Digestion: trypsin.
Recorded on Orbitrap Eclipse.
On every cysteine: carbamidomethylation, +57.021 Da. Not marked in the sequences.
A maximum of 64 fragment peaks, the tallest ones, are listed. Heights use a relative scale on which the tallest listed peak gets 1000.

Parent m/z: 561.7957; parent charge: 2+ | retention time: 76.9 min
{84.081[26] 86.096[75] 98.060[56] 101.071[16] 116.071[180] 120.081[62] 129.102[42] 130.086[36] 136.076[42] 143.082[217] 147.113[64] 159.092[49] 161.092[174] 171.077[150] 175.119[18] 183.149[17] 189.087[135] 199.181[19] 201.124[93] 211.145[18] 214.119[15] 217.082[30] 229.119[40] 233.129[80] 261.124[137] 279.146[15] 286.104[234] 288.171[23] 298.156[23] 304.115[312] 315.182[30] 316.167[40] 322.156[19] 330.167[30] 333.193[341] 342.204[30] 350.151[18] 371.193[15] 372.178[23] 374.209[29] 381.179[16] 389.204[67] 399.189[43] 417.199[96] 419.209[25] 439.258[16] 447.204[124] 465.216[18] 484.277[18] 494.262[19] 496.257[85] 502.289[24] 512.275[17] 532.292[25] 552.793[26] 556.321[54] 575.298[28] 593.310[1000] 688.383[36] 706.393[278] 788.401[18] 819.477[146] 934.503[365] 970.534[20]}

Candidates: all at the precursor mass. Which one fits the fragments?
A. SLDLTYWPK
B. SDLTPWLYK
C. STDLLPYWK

C

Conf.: high, 99%
What each peak is: imm K-NH3 at 84.081 | imm L/I at 86.096 | y1-H2O at 129.102 | y1-NH3 at 130.086 | imm Y at 136.076 | y1 at 147.113 | imm W at 159.092 | a2 at 161.092 | b2-H2O at 171.077 | internal LP-CO at 183.149 | b2 at 189.087 | internal DL-CO at 201.124 | internal LP at 211.145 | internal TD at 217.082 | internal DL at 229.119 | internal PY-CO at 233.129 | internal PY at 261.124 | b3-H2O at 286.104 | b3 at 304.115 | y2-H2O at 315.182 | y2-NH3 at 316.167 | internal YW-CO at 322.156 | internal TDL at 330.167 | y2 at 333.193 | internal DLL at 342.204 | internal YW at 350.151 | internal LPY at 374.209 | a4 at 389.204 | b4-H2O at 399.189 | b4 at 417.199 | internal DLLP at 439.258 | internal PYW at 447.204 | y3 at 496.257 | b5-H2O at 512.275 | precursor-H2O²⁺ at 552.793 | y4-H2O at 575.298 | y4 at 593.310 | y5 at 706.393 | y6 at 819.477 | y7 at 934.503